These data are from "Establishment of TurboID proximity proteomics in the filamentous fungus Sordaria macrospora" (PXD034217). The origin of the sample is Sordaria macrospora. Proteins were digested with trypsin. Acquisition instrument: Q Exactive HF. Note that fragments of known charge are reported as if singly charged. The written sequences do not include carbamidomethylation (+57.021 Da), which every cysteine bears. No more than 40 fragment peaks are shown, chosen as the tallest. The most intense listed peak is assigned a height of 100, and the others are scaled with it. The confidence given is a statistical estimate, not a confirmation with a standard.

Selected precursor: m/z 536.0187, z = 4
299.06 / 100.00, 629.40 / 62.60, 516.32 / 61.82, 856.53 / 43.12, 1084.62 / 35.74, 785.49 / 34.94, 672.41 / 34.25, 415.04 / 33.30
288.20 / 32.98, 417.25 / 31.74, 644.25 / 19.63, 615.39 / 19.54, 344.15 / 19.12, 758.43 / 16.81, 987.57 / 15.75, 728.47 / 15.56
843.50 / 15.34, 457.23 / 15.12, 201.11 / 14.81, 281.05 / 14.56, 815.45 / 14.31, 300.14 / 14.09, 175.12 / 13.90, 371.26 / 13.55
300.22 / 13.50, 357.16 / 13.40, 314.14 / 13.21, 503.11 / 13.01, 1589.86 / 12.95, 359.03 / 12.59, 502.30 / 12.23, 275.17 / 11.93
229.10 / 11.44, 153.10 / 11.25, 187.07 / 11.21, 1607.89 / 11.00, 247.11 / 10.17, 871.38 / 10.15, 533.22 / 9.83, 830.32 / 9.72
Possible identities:
1. ADPTDSS[Formyl]QVGAPMAGVLVELR (prob. 30%)
2. ADPTDS[Formyl]SQVGAPMAGVLVELR (prob. 30%)
3. ADPT[Formyl]DSSQVGAPMAGVLVELR (prob. 15%)
4. [Formyl]-ADPTDSSQVGAPMAGVLVELR (prob. 5%)
Source protein: Pyruvate carboxylase (SMACR_05967, A0A8S8ZUM7)
Position in protein: 1074-1094
Precursor neutral mass: 2140.046 Da
Fragment assignments for the first candidate:
175.12 y(1)
187.07 b(2)
201.11 int PM-CO
229.10 int PM
288.20 y(2)
300.14 int APM
314.14 int DPT
357.16 int GAPM
417.25 y(3)
516.32 y(4)
629.40 y(5)
644.25 int PTDSS[Formyl]Q
728.47 y(6)
785.49 y(7)
830.32 b(8)
856.53 y(8)
987.57 y(9)
1084.62 y(10)